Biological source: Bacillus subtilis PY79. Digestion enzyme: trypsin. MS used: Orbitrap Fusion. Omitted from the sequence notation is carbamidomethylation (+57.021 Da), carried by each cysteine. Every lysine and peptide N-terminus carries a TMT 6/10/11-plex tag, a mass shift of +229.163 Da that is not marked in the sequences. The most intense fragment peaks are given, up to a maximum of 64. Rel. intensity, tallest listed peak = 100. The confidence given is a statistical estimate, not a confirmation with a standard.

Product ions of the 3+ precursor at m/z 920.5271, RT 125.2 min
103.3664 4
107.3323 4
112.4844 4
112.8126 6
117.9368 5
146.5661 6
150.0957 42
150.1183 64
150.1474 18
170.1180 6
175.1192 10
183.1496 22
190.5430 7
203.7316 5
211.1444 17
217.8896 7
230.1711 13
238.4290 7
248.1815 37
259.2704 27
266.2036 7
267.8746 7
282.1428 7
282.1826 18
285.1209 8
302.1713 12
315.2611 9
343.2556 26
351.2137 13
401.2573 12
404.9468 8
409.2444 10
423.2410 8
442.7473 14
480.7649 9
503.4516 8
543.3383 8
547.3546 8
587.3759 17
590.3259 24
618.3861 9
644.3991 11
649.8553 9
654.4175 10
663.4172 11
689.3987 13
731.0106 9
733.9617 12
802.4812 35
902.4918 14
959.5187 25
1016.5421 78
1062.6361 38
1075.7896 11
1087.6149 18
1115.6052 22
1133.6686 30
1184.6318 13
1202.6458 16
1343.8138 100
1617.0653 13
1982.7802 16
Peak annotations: 175.1192 = y1 +R | 590.3259 = y6 | 689.3987 = y7 +V | 802.4812 = y8 +I | 1062.6361 = y10 +FL | 1133.6686 = y11 +A | 1343.8138 = y13 +PI | 343.2556 = b1 +L | 587.3759 = b3 +PF | 644.3991 = b4 +G | 902.4918 = b8 | 959.5187 = b9 +G | 1016.5421 = b10 +G | 1115.6052 = b11 +V | 1202.6458 = b12 +S | 1184.6318 = b12-H2O | 315.2611 = a1 | 1087.6149 = a11 | 183.1496 = int. PI-CO | 211.1444 = int. PI | 282.1826 = int. PIA | 302.1713 = int. SIT | 230.1711 = intact tag
Peptide: LPFGGGSGGGVSITPIAFLIVGSTGIR, 0.99
Modified residues: only the fixed ones
Theoretical neutral mass: 2758.5584 Da
Intensity explained: 55%
Bonds covered: 15 of 26
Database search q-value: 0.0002
Protein: Uncharacterized spore protein YtfJ (ytfJ, O34806)
Position in protein: 75-101
Taxon: Bacillus subtilis
Neutral mass: 2758.559 Da
Order taken from the database: P2-F3, G5-G8, I13-T14, P15-I16, F18-L19, G22-I26